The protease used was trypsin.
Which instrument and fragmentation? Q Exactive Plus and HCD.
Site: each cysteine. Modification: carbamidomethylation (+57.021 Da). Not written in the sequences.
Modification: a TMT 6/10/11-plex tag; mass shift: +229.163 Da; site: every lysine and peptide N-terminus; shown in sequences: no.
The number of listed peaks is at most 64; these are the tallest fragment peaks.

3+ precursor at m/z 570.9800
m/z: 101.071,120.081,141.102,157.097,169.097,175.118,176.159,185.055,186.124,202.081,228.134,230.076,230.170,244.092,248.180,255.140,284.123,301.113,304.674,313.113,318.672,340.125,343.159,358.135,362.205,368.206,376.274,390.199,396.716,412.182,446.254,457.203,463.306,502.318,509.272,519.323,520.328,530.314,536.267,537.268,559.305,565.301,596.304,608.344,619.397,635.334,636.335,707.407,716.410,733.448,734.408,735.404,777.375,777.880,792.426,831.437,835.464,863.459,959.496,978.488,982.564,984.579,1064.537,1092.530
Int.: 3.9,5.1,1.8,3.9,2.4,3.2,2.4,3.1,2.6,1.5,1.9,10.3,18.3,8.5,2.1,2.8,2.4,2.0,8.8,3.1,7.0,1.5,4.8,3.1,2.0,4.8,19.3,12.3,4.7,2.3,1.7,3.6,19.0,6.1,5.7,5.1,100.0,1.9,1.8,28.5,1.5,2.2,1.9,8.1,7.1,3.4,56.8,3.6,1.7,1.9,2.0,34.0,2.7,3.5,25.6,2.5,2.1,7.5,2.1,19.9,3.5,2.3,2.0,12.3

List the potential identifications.
CFVVGADNVGSK (prob. 0.99)

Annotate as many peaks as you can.
520.328: y3 | 636.335: b3 | 735.404: b4 | 537.268: b2 | 792.426: b5 | 978.488: b7 | 376.274: y1 | 463.306: y2 | 230.170: whole tag | 390.199: b1 | 1092.530: b8 | 230.076: int. DN | 244.092: int. GAD | 608.344: a3 | 863.459: b6 | 619.397: y4 | 502.318: y3-H2O | 509.272: a2 | 120.081: Imm-F | 343.159: int. VGAD | 157.097: int. VG | 707.407: a4 | 358.135: int. GADN | 831.437: y6-NH3 | 565.301: precursor-NH3+++ | 959.496: y8-NH3 | 835.464: a6 | 1064.537: a8 | 362.205: a1 | 301.113: int. ADN | 228.134: int. VGA | 716.410: y5-NH3 | 202.081: int. DN-CO

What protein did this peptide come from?
Large ribosomal subunit protein uL10 (RPLP0, P47826), residues 27 to 38.

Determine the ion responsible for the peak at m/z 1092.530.
Peak at m/z 1092.530, assigned b8: the first 8 residues (CFVVGADN), charge 1+.

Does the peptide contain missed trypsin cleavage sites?
There are none.

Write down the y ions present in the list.
y1, y2, y3 and y4.